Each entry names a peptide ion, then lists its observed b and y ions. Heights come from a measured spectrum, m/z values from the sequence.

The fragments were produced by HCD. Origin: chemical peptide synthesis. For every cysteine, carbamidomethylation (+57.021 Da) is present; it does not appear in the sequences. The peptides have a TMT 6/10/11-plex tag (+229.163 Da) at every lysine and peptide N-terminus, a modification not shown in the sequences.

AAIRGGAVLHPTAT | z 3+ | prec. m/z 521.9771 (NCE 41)
519.835; 999 = b9(2+)
463.293; 500 = b8(2+)
588.364; 420 = b10(2+)
1038.662; 220 = b9
925.578; 180 = b8
389.203; 110 = y4
413.758; 100 = b7(2+)
372.244; 80 = b2
120.066; 40 = y1
191.103; 40 = y2
301.207; 40 = b1
292.150; 30 = y3
485.328; 30 = b3
826.510; 30 = b7
321.218; 20 = b4(2+)
378.240; 20 = b6(2+)
641.430; 10 = b4

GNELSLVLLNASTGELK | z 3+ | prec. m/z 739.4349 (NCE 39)
843.477; 999 = b6
942.546; 849 = b7
376.276; 699 = y1
675.424; 559 = y4
730.393; 500 = b5
489.360; 410 = y2
1055.630; 410 = b8
863.504; 400 = y6
776.472; 340 = y5
1048.584; 230 = y8
934.541; 170 = y7
643.361; 130 = b4
530.277; 120 = b3
618.402; 120 = y3
1161.668; 70 = y9
1168.714; 70 = b9

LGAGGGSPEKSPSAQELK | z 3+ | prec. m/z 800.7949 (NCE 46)
376.276; 999 = y1
343.254; 759 = b1
400.276; 709 = b2
489.360; 569 = y2
729.409; 539 = b7
471.313; 340 = b3
642.377; 340 = b6
528.334; 270 = b4
618.402; 270 = y3
1001.583; 270 = y7
955.505; 250 = b9
585.356; 230 = b5
656.885; 190 = b10(2+)
700.401; 150 = b11(2+)
746.461; 140 = y4
817.498; 130 = y5
956.512; 110 = b16(2+)
1088.615; 90 = y8
904.530; 70 = y6
792.443; 60 = b13(2+)
836.488; 40 = y11(2+)
1029.565; 40 = y17(2+)

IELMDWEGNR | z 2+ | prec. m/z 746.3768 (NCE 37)
661.305; 999 = y5
831.448; 889 = b5
346.183; 410 = y3
472.297; 390 = b2
175.119; 270 = y1
343.254; 260 = b1
585.381; 250 = b3
1149.499; 220 = y9
1020.457; 170 = y8
716.421; 150 = b4
1017.528; 140 = b6
1146.570; 110 = b7
907.373; 90 = y7
776.332; 80 = y6
475.226; 50 = y4
1203.592; 50 = b8
289.162; 20 = y2

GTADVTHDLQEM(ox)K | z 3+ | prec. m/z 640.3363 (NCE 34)
513.756; 999 = b8(2+)
774.419; 320 = b6
634.328; 310 = b10(2+)
574.303; 290 = b4
570.298; 230 = b9(2+)
376.276; 200 = y1
673.372; 180 = b5
652.354; 130 = y3
456.243; 120 = b7(2+)
780.412; 120 = y4
573.295; 110 = y7(2+)
698.849; 100 = b11(2+)
523.311; 70 = y2
893.496; 70 = y5
1008.523; 70 = y6
772.367; 40 = b12(2+)
911.478; 30 = b7
1026.505; 20 = b8
623.819; 10 = y8(2+)

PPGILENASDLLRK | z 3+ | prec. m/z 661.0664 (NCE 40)
379.776; 999 = y4(2+)
376.276; 789 = y1
594.381; 769 = b4
827.988; 679 = y13(2+)
1654.969; 450 = y13
707.465; 430 = b5
758.545; 390 = y4
836.508; 390 = b6
1223.647; 350 = b10
481.297; 310 = b3
1387.811; 270 = y10
1145.684; 250 = y8
1274.727; 240 = y9
573.346; 220 = y8(2+)
694.409; 150 = y10(2+)
950.551; 150 = b7
779.462; 140 = y12(2+)
960.604; 140 = y6
1031.641; 130 = y7
327.223; 100 = b1
1557.916; 90 = y12
750.951; 80 = y11(2+)
873.572; 80 = y5
803.462; 70 = b13(2+)
637.867; 60 = y9(2+)
1021.588; 60 = b8
645.461; 50 = y3
266.692; 40 = y2(2+)
323.234; 40 = y3(2+)
437.290; 40 = y5(2+)
532.377; 40 = y2
480.806; 30 = y6(2+)
1108.620; 30 = b9
1336.731; 30 = b11
1449.815; 30 = b12
424.276; 10 = b2

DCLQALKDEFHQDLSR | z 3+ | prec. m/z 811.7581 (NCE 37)
375.235; 999 = y3
701.892; 839 = b8(2+)
175.119; 739 = y1
1031.490; 579 = y8
345.197; 559 = b1
766.413; 559 = b9(2+)
746.370; 480 = b4
817.408; 460 = b5
1030.020; 460 = b13(2+)
505.228; 380 = b2
618.312; 380 = b3
1130.078; 350 = b15(2+)
839.947; 320 = b10(2+)
908.481; 310 = y13(2+)
902.448; 290 = y7
755.379; 270 = y6
1045.039; 270 = y15(2+)
644.378; 230 = b7(2+)
930.492; 230 = b6
1146.517; 230 = y9
844.452; 210 = y12(2+)
490.262; 160 = y4
262.151; 120 = y2
808.933; 110 = y11(2+)
965.023; 90 = y14(2+)
972.506; 70 = b12(2+)
1531.819; 70 = b9
378.193; 50 = y6(2+)